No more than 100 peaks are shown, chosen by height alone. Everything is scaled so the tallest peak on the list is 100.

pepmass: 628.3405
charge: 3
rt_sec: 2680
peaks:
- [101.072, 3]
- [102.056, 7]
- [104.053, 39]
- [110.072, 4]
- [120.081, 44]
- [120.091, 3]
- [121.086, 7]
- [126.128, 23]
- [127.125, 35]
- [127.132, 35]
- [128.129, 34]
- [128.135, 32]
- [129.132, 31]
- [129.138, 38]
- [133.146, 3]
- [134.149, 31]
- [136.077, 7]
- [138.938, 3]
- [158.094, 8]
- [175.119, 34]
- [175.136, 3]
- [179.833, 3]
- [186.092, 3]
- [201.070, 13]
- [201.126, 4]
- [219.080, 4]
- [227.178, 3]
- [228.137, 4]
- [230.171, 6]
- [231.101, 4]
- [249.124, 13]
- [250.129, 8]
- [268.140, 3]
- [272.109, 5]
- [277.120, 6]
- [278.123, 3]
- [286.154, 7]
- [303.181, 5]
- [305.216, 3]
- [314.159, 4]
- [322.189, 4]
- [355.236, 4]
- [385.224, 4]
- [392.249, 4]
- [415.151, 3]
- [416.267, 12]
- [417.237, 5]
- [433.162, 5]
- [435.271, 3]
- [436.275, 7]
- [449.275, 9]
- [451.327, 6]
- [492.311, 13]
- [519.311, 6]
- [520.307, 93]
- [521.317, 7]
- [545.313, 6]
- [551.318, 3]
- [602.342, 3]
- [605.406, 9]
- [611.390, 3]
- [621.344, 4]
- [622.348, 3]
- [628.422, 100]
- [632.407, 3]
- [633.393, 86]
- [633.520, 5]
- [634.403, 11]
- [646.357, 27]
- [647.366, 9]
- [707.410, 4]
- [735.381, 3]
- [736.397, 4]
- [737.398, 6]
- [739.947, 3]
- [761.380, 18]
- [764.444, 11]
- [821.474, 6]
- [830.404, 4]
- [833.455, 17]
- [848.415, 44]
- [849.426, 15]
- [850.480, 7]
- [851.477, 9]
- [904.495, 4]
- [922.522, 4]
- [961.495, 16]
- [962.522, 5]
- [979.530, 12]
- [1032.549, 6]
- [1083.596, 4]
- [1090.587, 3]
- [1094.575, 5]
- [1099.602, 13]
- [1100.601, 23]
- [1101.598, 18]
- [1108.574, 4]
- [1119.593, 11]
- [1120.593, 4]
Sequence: [TMTpro]-SGAIMSALSDTEIQR 0.90
PTMs: a TMTpro tag on the N-terminus; Formula: C72[13C]7H136N20[15N]2O28S; Cleavages seen: 14 of 14; Neutral mass: 1882.000 Da
Interpreted peaks:
175.119 → y1
303.181 → y2
416.267 → y3
545.313 → y4
646.357 → y5
761.380 → y6
848.415 → y7
961.495 → y8
1032.549 → y9
1119.593 → y10
392.249 → b1
449.275 → b2
520.307 → b3
633.393 → b4
764.444 → b5
851.477 → b6
922.522 → b7
158.094 → y1-NH3
286.154 → y2-NH3
830.404 → y7-H2O
833.455 → b6-H2O
904.495 → b7-H2O
492.311 → a3
201.070 → int. MS-H2O
201.126 → int. LS
219.080 → int. MS
231.101 → int. TE
433.162 → int. SDTE
101.072 → Q immonium
102.056 → E immonium
104.053 → M immonium
305.216 → intact tag
126.128 → reporter
127.125 → reporter
127.132 → reporter
128.129 → reporter
128.135 → reporter
129.132 → reporter
129.138 → reporter
133.146 → reporter
134.149 → reporter
647.366 → y5 iso1
849.426 → y7 iso1
1120.593 → y10 iso1

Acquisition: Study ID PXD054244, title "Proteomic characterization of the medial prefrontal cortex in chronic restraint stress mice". Sample origin: Mus musculus. The digestion used trypsin. MS/MS acquired on Orbitrap Fusion Lumos.